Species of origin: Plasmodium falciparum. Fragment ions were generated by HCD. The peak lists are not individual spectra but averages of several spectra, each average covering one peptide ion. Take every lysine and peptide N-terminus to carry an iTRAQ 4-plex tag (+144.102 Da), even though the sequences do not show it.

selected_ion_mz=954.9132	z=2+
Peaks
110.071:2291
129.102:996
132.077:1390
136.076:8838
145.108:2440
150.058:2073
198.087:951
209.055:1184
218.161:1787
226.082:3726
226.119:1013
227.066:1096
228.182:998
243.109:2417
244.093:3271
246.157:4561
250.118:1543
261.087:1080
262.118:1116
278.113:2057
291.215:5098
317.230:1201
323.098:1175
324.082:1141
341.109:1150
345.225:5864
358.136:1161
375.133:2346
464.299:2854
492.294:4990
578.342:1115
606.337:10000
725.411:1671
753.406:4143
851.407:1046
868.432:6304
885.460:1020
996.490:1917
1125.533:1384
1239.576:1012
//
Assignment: TVFNFDQENYNQDM
Chance of being right: 99%
Chemical formula: C80[13C]3H117N20[15N]O29S | Monoisotopic mass: 1907.8118 Da | Explained intensity: 76% | Order not fixed by the main ion series: Y10-D13
Marked peaks: 606.337 is b4; 136.076 is imm Y; 868.432 is b6; 345.225 is b2; 492.294 is b3; 246.157 is b1; 753.406 is b5; 244.093 is int DQ; 464.299 is a3; 145.108 is tag ion; 243.109 is int NQ; 375.133 is y3-H2O; 150.058 is y1; 278.113 is int NY; 996.490 is b7; 218.161 is a1; 725.411 is a5; 250.118 is int NY-CO; 1125.533 is b8; 317.230 is a2; 358.136 is int NQD; 262.118 is int FN; 578.342 is a4; 851.407 is b6-NH3; 1239.576 is b9